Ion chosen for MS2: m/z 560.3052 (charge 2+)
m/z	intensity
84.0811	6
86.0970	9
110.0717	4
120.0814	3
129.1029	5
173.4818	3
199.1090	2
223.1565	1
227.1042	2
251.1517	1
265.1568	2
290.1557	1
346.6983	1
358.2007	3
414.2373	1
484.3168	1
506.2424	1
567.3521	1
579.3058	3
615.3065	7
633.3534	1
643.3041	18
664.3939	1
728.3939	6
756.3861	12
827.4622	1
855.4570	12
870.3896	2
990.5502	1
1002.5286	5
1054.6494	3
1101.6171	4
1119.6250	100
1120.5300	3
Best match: RTM(+15.99)THIVFV - 99%
Error: +4.6 ppm; Explained intensity: 37%; Bonds covered: 5 of 8; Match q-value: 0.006; Precursor neutral mass: 1118.596 Da; Order taken from the database: R1-T4
Assigned peaks:
  265.1568 y2
  506.2424 b4
  643.3041 b5
  756.3861 b6
  855.4570 b7
  1002.5286 b8
  579.3058 b5-CH4SO
  615.3065 a5
  728.3939 a6
  827.4622 a7
  86.0970 L/I immonium
  110.0717 H immonium
  120.0814 F immonium

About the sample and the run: Sample from Homo sapiens. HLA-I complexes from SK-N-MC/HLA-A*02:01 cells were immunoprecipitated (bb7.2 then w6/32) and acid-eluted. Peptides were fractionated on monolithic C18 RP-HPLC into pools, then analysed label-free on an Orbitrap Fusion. Conditions of this sample: run type: fraction series; strain: SK-N-MC expressing HLA-A*02:01; material: cells; health: Ewing sarcoma; treatment: untreated; extract: HLA class I peptides (bb7.2 immunoprecipitation); fraction: 4. The experiment did not involve protease digestion of the sample. Instrument: Orbitrap Fusion.